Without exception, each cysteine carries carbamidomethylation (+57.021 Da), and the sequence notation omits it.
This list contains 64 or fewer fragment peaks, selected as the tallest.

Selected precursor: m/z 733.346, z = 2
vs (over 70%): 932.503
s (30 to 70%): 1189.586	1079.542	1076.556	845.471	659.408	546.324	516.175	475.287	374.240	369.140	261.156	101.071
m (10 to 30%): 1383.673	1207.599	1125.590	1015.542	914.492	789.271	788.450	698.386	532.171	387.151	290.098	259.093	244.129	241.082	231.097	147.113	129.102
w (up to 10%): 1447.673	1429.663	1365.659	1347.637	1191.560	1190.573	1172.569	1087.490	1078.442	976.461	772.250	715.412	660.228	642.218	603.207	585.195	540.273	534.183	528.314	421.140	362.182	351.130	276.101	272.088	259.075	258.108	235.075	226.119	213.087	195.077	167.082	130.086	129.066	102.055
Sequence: EEQM(ox)SGEIATLNK
Posterior probability: 0.99
Modified residues: oxidation on M4
Chemical formula: C59H100N16O25S
Explained intensity: 80%
Order not shown by the fragments: none
Ions assigned:
932.503 y9
546.324 y5
369.140 b3-18
845.471 y8
261.156 y2
1189.586 y11-18
475.287 y4
1079.542 y10
659.408 y6
101.071 imm Q
516.175 b4-18
374.240 y3
129.102 y1-18
147.113 y1
241.082 b2-18
788.450 y7
1207.599 y11
914.492 y9-18
1015.542 y10-64
789.271 b7-18
231.097 a2
244.129 y2-17
387.151 b3
259.093 b2
130.086 y1-17
258.108 internal-EQ
276.101 internal-QM(ox)
603.207 b5-18
660.228 b6-18
540.273 y10^2
102.055 a1
534.183 b4
1190.573 y11-17
235.075 internal-M(ox)S
528.314 y5-18
421.140 internal-M(ox)SGE

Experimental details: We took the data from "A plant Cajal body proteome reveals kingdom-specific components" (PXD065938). This sample is of Nicotiana benthamiana origin. Conditions of this sample: material: leaf nuclear fractions and isolated Cajal bodies; extract: fluorescence-activated sorted nuclei and particles, crosslink reversed; method: label-free, Orbitrap Exploris 480, top20 HCD; pooled peak list. Proteins were subjected to digestion with trypsin. Multiply charged fragments may be listed at their singly charged m/z, since the data were charge-deconvoluted.